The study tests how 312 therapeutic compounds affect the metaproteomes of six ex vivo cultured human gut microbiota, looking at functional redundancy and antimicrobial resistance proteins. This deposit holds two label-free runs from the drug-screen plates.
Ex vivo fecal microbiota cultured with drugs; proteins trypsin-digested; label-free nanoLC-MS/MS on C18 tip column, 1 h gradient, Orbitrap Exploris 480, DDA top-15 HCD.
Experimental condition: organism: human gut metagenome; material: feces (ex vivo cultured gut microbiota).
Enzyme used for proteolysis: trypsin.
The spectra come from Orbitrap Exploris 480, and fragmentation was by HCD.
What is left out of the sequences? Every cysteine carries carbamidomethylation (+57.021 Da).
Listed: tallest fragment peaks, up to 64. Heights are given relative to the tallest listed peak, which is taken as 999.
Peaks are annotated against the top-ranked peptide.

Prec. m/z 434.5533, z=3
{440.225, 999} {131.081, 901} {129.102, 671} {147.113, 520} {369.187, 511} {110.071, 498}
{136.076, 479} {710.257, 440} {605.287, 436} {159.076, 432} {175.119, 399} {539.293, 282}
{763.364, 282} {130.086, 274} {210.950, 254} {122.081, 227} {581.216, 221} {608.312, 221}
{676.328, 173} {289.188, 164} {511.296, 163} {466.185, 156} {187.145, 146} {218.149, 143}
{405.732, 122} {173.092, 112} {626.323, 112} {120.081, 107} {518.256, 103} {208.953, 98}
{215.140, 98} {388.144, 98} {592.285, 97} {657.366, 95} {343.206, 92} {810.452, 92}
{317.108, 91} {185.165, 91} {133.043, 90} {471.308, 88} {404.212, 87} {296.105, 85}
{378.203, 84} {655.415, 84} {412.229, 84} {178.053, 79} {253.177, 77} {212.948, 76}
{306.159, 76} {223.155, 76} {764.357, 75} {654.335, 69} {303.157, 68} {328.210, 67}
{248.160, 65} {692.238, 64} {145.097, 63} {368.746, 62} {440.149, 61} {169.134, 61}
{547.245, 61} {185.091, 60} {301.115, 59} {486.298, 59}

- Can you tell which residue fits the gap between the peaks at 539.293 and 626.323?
  The match is serine (S): gap 87.030, residue mass 87.032.

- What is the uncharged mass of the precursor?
  1300.638 Da, where the mass equals 3 times (m/z − 1.00728).

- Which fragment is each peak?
  y1 +K 147.113
y2 +A 218.149
y3 +A 289.188
y3^2 145.097
y4 +D 404.212
y5 +N 518.256
y6 +S 605.287
y7 +A 676.328
y8 +S 763.364
b3 +RPD 369.187
b4 +A 440.225
b5 +V 539.293
b6 +S 626.323
y1-18 129.102
y1-17 130.086
b6-18 608.312
a4 412.229
a5 511.296
int. NDA 301.115
int. SND 317.108
int. ASND 388.144

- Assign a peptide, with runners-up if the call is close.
  RPDAVSASNDAAK (0.99)

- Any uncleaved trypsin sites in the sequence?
  Missed sites: 0.

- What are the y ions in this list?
  y1, y2, y3, y4, y5, y6, y7 and y8.

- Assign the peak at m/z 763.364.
  Peak m/z 763.364 -> y8: the last 8 residues (SASNDAAK), charge 1+.

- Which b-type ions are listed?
  b3, b4, b5 and b6.